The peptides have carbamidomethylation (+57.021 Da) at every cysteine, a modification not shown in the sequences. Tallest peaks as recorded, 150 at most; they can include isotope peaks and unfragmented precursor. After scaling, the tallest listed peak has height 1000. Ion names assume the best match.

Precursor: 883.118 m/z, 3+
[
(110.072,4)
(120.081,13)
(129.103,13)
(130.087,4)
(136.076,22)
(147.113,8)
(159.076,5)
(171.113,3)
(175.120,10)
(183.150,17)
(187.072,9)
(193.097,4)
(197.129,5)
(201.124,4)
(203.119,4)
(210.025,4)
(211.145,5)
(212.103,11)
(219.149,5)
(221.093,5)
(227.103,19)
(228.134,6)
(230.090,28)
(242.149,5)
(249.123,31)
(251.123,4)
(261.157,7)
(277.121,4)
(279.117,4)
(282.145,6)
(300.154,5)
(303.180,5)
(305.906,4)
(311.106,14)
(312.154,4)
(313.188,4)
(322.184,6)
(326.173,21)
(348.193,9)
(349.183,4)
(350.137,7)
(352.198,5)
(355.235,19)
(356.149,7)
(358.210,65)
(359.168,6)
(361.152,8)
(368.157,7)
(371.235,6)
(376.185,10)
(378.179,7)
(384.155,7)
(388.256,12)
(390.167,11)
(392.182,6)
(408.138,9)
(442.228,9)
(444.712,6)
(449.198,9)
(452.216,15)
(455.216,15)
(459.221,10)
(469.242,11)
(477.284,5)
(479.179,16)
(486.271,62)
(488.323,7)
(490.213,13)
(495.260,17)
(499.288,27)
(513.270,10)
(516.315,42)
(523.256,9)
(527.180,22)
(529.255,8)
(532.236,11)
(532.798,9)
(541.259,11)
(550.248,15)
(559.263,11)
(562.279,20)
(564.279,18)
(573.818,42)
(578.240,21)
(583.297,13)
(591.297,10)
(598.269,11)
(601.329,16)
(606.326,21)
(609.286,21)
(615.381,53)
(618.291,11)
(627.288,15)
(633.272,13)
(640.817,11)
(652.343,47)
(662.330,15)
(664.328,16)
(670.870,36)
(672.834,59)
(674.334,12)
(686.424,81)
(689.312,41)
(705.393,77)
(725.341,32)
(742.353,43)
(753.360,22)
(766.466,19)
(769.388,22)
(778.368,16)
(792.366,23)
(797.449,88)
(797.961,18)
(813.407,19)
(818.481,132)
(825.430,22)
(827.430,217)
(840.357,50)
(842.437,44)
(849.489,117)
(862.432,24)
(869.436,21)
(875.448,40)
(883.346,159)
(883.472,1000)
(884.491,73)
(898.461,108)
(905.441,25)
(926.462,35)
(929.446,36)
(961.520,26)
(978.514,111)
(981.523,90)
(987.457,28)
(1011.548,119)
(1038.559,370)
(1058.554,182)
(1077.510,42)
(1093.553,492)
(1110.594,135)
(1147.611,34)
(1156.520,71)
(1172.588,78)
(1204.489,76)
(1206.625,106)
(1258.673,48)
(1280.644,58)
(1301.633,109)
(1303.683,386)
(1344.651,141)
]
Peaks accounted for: {"147.11": "y1 +K", "388.26": "y3 +QL", "516.32": "y4 +Q", "615.38": "y5 +V", "686.42": "y6 +A", "849.49": "y7 +Y", "978.51": "y8 +E", "1093.55": "y9 +D", "1206.63": "y10 +I", "1303.68": "y11 +P", "652.34": "y11²⁺", "129.10": "b2²⁺ +KK", "477.28": "b4 +GY", "606.33": "b5 +E", "705.39": "b6 +V", "818.48": "b7 +I", "981.52": "b8 +Y", "1344.65": "b11 +M(+15.99)TD", "672.83": "b11²⁺", "130.09": "y1-NH3", "371.24": "y3-NH3", "499.29": "y4-NH3", "1077.51": "y18-NH3²⁺", "664.33": "b11-NH3²⁺", "769.39": "b13-NH3²⁺", "171.11": "int AV", "183.15": "int PI-CO", "193.10": "int GY-CO", "211.15": "int PI", "221.09": "int GY", "228.13": "int VQ", "242.15": "int QL", "311.11": "int YM(+15.99)", "326.17": "int DPI", "350.14": "int GYE", "392.18": "int YEV", "408.14": "int DEY", "455.22": "int PIDE", "479.18": "int DEYA", "523.26": "int VIYM(+15.99)", "527.18": "int YM(+15.99)TD", "689.31": "int PIDEYA", "136.08": "imm. Y"}
Candidate: KKGYEVIYM(+15.99)TDPIDEYAVQQLK
Confidence: firm
Calculated mass: 2646.3251 Da | Share of listed intensity explained: 35% | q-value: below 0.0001 | Source protein: Heat shock protein 90 (BN1205_082150, A0A0F7V6Y1) | Taxon: Toxoplasma gondii | Residues the ladder does not order: G3-Y4, M9-D11, Q20-L21
Further peaks fit a co-eluting peptide: FMQTFVLAPEGSVPNK (2+), giving y2 261.16, b2 279.12, y3 358.21, y6 601.33, y8 827.43, y9 898.46, y10 1011.55

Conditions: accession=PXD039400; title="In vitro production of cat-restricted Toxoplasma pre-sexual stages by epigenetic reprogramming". Organisms in this study: Homo sapiens and Toxoplasma gondii RH. Experimental condition: strain: RH AP2XII-1 mAID / AP2XI-2 mAID; material: infected human foreskin fibroblast cells; genotype: AP2XII-1 and AP2XI-2 conditional double knockdown (auxin-inducible degron); treatment: indole-3-acetic acid (AP2 depletion); time: 48 h; medium: DMEM with 10% fetal bovine serum. Proteolytic enzyme: trypsin. Instrument = Q Exactive HF.